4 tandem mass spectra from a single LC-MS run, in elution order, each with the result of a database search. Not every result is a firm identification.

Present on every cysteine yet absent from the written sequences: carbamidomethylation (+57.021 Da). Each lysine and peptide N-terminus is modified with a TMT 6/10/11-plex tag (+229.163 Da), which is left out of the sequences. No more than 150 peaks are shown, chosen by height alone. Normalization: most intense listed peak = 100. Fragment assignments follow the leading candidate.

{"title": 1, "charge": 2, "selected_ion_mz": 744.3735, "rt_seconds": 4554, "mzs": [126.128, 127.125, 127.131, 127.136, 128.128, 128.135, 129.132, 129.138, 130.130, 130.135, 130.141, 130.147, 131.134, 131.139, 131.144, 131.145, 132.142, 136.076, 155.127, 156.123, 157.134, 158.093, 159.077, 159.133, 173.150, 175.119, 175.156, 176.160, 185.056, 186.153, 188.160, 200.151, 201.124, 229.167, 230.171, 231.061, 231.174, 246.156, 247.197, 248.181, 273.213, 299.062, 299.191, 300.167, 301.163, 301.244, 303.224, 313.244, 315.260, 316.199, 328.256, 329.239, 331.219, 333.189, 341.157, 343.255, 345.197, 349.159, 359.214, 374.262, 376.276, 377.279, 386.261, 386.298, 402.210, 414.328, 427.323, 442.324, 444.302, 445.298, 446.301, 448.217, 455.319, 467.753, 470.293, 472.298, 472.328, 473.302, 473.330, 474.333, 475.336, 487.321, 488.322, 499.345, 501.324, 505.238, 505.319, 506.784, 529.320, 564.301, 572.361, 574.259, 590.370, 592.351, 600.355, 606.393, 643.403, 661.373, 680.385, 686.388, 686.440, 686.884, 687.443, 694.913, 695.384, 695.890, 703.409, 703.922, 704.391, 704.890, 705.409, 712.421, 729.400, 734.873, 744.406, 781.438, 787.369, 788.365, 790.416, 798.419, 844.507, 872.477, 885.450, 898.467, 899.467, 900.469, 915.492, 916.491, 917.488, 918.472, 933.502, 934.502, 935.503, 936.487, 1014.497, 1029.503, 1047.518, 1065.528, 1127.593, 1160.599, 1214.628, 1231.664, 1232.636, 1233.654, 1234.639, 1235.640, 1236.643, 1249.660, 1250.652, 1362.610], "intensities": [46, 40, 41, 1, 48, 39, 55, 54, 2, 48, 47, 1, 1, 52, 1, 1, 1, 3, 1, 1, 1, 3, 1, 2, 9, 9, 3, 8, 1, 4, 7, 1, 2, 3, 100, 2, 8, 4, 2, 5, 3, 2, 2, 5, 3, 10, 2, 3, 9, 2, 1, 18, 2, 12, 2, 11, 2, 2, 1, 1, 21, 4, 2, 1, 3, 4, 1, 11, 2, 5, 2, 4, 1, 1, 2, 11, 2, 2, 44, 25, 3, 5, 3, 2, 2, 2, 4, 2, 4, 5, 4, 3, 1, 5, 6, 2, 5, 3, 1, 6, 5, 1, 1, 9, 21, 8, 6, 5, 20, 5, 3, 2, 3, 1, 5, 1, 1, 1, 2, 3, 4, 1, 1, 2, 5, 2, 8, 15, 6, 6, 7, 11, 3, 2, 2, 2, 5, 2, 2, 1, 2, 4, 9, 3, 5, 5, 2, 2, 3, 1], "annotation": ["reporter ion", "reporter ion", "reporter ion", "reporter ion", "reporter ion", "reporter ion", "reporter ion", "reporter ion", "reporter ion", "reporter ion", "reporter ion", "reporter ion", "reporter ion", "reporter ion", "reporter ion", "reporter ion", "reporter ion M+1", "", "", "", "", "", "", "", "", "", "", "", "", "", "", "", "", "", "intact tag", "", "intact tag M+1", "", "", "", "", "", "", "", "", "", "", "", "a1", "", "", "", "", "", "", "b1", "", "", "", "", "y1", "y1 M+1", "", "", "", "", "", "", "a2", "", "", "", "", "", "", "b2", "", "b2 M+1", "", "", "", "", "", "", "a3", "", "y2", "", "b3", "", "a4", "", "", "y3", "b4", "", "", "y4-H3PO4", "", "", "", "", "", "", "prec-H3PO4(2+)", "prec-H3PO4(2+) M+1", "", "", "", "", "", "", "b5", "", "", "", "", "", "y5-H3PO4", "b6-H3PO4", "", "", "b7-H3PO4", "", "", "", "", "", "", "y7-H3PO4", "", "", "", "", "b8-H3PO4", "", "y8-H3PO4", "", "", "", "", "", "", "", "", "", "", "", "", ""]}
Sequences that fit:
* LEGAES[+79.9663]SEK | 98%
Share of listed intensity explained: 61% | From protein: Voltage-dependent L-type calcium channel subunit alpha-1C (Cacna1c, Q01815)

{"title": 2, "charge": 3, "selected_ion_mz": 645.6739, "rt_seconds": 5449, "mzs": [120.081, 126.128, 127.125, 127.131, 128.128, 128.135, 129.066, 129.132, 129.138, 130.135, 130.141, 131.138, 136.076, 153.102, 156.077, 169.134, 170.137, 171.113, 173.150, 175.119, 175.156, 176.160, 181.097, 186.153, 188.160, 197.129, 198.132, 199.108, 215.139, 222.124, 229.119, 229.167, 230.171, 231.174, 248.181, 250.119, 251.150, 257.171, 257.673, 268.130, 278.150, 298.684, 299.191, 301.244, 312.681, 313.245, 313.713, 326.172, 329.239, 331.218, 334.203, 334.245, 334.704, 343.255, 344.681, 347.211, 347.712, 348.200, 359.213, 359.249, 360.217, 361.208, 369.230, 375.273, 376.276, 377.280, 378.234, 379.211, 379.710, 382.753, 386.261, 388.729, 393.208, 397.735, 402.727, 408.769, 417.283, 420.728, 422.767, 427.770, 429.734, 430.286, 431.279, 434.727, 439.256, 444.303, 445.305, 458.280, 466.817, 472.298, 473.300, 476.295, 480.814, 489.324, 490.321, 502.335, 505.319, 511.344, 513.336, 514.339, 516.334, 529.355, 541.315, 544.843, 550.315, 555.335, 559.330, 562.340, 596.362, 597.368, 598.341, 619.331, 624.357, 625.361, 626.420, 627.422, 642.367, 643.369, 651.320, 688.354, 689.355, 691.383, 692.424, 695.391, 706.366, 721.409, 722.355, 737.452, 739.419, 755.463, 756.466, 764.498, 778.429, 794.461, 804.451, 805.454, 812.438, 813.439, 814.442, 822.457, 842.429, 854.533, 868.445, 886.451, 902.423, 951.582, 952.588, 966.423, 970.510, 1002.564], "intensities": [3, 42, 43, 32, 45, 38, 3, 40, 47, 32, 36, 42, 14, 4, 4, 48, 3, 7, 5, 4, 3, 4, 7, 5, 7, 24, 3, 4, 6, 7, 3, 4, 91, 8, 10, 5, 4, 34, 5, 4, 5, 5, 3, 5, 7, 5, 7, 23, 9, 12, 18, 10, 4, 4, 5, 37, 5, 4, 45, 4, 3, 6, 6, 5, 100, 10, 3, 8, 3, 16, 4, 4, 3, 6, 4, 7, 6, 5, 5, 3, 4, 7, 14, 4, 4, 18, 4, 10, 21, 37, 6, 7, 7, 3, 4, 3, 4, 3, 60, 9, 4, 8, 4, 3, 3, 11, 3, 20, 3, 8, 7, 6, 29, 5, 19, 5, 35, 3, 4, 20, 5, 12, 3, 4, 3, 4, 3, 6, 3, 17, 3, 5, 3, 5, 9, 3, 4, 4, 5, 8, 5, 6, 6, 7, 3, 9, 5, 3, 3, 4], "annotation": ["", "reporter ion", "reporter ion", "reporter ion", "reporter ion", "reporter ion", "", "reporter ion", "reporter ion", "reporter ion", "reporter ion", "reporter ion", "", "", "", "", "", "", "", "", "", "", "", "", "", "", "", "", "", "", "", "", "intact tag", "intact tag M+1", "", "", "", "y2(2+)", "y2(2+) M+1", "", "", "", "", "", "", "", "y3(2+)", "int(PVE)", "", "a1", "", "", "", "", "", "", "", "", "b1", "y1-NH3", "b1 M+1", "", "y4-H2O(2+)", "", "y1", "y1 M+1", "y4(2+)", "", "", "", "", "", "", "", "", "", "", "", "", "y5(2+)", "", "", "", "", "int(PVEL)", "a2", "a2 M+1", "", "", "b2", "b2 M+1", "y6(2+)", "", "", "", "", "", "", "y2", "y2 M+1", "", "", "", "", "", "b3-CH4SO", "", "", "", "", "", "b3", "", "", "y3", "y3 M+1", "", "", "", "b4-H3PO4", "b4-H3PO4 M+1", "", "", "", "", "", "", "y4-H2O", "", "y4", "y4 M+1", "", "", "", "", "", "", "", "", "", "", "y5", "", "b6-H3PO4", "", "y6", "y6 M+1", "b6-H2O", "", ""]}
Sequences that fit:
* EIM[+15.9949]S[+79.9663]PTPVELHK | 95%
Share of listed intensity explained: 58% | From protein: Glutamate receptor-interacting protein 1 (Grip1, Q925T6)

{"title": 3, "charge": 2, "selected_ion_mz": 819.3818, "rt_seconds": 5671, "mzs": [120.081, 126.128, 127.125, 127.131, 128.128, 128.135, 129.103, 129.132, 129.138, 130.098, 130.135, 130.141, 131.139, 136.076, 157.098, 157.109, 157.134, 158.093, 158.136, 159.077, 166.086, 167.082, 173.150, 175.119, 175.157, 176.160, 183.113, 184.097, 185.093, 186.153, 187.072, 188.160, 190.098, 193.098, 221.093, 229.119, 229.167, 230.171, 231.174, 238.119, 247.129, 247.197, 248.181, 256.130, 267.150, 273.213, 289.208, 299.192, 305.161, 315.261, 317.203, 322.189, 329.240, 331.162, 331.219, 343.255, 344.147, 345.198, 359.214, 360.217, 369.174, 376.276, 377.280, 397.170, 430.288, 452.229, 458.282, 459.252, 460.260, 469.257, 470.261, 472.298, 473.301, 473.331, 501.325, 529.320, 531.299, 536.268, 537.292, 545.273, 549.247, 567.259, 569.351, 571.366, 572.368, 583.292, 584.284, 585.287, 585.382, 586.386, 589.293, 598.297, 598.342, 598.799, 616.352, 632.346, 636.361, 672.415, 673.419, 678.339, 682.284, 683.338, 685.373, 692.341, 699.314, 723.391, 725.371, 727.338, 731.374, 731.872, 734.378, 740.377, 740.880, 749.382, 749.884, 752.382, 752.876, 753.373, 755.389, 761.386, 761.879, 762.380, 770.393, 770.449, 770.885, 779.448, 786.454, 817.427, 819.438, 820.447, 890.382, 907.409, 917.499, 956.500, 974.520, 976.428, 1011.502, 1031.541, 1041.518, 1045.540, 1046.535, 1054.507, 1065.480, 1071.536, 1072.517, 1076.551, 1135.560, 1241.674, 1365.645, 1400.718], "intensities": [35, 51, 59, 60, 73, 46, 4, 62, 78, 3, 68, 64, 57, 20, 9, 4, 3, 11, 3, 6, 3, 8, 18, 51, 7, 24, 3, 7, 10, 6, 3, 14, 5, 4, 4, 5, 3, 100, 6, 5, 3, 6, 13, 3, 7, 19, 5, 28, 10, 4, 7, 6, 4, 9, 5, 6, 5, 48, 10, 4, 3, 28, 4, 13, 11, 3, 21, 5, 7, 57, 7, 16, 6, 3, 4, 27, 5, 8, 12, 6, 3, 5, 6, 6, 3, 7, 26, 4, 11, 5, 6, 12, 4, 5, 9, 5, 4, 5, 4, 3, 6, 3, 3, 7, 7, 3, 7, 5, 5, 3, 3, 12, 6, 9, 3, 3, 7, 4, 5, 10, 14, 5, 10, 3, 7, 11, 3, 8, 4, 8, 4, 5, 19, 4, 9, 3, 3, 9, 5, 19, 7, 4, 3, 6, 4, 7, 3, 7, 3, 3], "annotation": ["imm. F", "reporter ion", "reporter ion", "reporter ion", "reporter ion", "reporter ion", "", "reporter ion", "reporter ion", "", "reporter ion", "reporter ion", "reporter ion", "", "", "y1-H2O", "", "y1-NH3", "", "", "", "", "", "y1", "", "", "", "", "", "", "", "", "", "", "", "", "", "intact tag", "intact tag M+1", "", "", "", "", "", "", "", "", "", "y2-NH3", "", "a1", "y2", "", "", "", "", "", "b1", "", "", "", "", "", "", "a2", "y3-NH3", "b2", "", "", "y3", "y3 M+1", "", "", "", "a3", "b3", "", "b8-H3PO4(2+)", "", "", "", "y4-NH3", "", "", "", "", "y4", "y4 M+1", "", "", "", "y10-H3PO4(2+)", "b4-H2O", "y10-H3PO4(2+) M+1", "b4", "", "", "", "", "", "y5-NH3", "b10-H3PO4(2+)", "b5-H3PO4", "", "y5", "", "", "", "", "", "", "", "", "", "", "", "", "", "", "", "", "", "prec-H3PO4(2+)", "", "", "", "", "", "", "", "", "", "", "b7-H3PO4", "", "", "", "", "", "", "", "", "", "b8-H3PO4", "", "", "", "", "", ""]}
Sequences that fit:
* DLASS[+79.9663]RDDFFR | 85%
* DLAS[+79.9663]SRDDFFR | 10%
Share of listed intensity explained: 60% | From protein: Protein FAM171A2 (Fam171a2, A2A699)

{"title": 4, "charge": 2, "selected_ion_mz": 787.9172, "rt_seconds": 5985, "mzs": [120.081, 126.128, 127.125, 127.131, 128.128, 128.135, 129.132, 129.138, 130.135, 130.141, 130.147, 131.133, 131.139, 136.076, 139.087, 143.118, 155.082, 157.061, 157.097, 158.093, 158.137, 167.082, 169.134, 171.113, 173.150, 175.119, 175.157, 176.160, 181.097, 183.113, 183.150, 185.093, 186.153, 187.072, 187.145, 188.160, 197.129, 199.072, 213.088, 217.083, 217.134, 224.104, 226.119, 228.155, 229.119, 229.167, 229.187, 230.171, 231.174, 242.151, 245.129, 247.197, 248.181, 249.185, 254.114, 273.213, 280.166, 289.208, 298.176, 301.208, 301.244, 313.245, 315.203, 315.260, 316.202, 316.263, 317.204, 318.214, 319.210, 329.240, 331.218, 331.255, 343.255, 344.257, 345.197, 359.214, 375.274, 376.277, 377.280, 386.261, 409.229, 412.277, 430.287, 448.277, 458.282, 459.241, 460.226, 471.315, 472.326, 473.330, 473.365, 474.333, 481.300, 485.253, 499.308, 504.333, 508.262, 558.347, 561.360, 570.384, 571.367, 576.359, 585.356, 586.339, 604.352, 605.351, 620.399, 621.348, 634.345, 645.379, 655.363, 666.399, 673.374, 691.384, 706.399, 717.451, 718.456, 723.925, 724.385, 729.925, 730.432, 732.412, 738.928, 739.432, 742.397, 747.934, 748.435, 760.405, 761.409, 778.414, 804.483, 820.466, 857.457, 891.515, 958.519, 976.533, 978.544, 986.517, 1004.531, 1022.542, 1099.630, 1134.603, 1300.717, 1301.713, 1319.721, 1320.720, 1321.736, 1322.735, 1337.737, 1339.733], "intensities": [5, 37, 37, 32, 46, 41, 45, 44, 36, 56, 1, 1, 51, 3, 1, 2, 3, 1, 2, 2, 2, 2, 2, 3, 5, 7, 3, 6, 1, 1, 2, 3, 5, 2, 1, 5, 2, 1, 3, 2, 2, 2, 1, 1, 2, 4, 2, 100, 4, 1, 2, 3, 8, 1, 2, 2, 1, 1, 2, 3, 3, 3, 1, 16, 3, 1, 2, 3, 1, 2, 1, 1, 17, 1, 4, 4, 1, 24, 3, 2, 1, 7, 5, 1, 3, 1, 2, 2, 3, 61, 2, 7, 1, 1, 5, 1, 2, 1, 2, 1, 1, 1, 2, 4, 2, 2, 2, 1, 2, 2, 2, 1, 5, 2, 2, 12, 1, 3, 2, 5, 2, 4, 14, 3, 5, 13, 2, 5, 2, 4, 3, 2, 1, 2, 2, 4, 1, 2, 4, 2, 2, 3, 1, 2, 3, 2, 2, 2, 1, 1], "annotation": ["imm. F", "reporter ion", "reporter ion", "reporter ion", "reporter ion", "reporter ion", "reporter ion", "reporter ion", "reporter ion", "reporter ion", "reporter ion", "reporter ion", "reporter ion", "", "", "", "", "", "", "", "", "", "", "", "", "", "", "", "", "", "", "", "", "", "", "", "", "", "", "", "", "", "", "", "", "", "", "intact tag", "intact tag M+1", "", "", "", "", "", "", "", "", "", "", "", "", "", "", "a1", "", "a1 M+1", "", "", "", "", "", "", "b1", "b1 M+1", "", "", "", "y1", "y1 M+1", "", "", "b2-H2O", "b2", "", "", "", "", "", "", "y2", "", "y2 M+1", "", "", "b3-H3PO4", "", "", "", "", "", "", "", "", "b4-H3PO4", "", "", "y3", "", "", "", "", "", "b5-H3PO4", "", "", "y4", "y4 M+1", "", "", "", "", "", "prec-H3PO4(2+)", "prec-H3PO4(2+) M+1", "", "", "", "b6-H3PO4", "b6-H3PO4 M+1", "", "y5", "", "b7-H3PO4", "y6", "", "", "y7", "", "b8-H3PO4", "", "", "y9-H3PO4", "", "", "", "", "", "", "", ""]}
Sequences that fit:
* ISS[+79.9663]SSSPFPK | 35%
* ISSSSS[+79.9663]PFPK | 30%
* ISSS[+79.9663]SSPFPK | 20%
* ISSSS[+79.9663]SPFPK | 10%
From protein: Protein sprouty homolog 3 (Spry3, Q3UUD2)

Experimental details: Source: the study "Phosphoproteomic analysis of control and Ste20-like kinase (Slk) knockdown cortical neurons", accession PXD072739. Sample: Mus musculus. The study asks which phosphorylation sites in mouse cortical neurons depend on the kinase SLK. Cultured neurons were transduced with control or shRNA against Slk lentivirus (5 replicates each), TMT10plex-labelled, combined, phospho-enriched and fractionated, so each run holds all conditions mixed. Conditions of this sample: material: cultured cortical neurons; time: 14-15 days in vitro; medium: Basal Medium Eagle with B-27, FBS, glucose, L-glutamine; extract: phosphopeptide enrichment; mixed conditions: control vector (channels 126-128C) and Slk knockdown shRNA (channels 129N-131). Digestion of the proteins employed trypsin. MS/MS on Q Exactive, fragmentation by HCD.